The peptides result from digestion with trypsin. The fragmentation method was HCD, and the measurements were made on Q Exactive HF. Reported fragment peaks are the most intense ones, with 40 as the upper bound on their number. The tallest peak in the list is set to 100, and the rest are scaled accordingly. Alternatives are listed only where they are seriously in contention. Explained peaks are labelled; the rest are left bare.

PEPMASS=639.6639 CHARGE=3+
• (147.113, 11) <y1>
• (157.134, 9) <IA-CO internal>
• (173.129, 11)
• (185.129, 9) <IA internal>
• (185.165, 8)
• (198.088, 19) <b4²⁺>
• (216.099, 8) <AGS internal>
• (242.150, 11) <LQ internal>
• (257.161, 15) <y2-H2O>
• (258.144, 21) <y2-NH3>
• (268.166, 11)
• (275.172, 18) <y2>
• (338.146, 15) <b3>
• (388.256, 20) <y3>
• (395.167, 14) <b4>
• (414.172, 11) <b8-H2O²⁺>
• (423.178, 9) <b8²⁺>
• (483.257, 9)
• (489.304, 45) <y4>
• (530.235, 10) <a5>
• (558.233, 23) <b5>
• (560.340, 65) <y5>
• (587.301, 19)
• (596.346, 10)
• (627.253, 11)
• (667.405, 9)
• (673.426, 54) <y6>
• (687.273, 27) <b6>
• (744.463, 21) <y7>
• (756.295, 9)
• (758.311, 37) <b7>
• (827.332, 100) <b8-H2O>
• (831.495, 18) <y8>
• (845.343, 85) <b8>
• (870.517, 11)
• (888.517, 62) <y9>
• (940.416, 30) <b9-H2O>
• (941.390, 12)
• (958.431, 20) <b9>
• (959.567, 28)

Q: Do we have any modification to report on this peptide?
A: No, none to report.

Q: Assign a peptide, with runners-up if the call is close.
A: AEHGYEASIAGSAIATLQK
Match confidence: 0.99

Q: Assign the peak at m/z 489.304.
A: m/z 489.304: y4, the last 4 residues (TLQK), charge 1+.

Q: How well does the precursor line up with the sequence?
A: The expected m/z is 639.6619, making the error +3.1 ppm.

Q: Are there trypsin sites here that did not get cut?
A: No.